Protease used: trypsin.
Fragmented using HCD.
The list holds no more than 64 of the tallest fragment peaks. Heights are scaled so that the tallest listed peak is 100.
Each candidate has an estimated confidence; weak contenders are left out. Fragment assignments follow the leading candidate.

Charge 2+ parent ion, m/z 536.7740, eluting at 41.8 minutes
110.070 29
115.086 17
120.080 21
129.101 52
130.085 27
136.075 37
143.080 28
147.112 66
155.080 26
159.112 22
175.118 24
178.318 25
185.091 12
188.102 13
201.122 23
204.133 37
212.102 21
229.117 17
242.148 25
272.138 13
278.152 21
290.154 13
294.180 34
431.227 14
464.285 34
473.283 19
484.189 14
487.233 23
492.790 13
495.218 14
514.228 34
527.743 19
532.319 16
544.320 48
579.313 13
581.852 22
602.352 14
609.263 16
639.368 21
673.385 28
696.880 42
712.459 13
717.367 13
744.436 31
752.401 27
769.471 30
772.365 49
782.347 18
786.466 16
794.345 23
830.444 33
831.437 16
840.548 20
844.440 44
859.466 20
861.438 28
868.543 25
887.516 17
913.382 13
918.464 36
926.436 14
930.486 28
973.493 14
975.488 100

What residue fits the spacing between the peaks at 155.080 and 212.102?
Spacing 57.022 -> glycine (G), residue mass 57.021.

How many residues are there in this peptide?
Its length is 11 residues.

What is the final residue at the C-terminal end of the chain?
K = lysine.

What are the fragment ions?
147.112: y(1)
464.285: y(4)
579.313: y(5)
861.438: y(8)
431.227: y(8)++
918.464: y(9)
975.488: y(10)
155.080: b(2)
212.102: b(3)
609.263: b(7)
926.436: b(10)
129.101: y(1)-H2O
130.085: y(1)-NH3
120.080: imm(F)

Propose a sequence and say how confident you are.
PGGPNADFGIK (99%)